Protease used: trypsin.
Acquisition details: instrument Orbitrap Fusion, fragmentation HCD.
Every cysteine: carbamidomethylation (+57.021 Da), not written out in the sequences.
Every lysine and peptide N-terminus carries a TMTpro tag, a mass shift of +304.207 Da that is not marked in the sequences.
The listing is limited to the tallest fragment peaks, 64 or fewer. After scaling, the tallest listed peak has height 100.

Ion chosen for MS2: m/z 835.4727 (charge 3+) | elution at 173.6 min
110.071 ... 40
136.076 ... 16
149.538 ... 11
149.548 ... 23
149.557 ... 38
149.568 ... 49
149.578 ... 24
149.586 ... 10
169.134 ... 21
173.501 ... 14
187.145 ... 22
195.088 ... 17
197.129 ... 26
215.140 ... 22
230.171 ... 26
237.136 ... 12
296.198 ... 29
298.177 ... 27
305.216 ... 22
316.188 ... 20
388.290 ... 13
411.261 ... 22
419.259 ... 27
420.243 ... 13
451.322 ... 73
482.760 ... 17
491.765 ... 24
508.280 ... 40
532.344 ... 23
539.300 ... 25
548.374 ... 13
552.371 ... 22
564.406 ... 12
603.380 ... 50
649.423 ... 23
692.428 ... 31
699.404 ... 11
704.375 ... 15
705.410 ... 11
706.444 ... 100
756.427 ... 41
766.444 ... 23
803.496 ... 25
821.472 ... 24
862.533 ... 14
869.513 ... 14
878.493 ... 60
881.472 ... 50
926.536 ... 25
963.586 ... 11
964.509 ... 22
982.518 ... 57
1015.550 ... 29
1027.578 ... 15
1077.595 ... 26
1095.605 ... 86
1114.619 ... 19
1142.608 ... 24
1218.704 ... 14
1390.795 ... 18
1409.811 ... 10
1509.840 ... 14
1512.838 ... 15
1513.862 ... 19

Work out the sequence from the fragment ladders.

A neutral mass of 2503.396 Da follows from the precursor at m/z 835.4727 with charge 3+.

For the y series, read from the C-terminus and start from water plus a proton (19.018):
y1 451.322: +432.304 = K(+304.21)
y2 552.371: +101.049 = T
y3 649.423: +97.052 = P
y4 706.444: +57.021 = G
y5 821.472: +115.028 = maybe D
y6 878.493: +57.021 = G
y7 1015.550: +137.057 = H
y8 1114.619: +99.069 = V
y 1409.811: +295.192 = a gap (residues unknown)
What remains between the final y ion and the whole peptide (MH+)? 1094.59 = a gap (residues unknown)

The b ladder begins at 1.007 (a proton) and is read from the N-terminus:
b1 419.259: +418.252 = N with the terminal +304.21
b2 532.344: +113.085 = L/I
b3 603.380: +71.036 = A
b4 766.444: +163.064 = Y
b5 881.472: +115.028 = D
b6 982.518: +101.046 = T
b7 1095.605: +113.087 = L/I
b 1390.795: +295.190 = a gap (residues unknown)

Together the steps give NLAYDTL<295.190>VHG<115.028>GPTK, with each open stretch written as its mass. Mass does not tell L from I, so L stands for either.

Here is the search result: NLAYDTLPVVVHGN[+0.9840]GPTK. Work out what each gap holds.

- PVV: calculated 295.190, observed 295.190
- N[+0.9840]: calculated 115.027, observed 115.028
The whole peptide comes to 2503.393 Da, against 2503.396 measured.

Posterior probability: 0.99
Annotated peaks: 451.32 (y1); 552.37 (y2); 649.42 (y3); 706.44 (y4); 821.47 (y5); 878.49 (y6); 1015.55 (y7); 508.28 (y7²⁺); 1114.62 (y8); 1409.81 (y11); 705.41 (y11²⁺); 419.26 (b1); 532.34 (b2); 603.38 (b3); 766.44 (b4); 881.47 (b5); 982.52 (b6); 1095.61 (b7); 1390.80 (b10); 964.51 (b6-H2O); 1077.60 (b7-H2O); 169.13 (internal-PV-CO); 187.15 (internal-TL-CO); 195.09 (internal-HG); 197.13 (internal-PV); 215.14 (internal-TL); 237.14 (internal-VH); 296.20 (internal-PVV); 411.26 (internal-TLPV); 110.07 (imm. H); 136.08 (imm. Y); 305.22 (tag ion)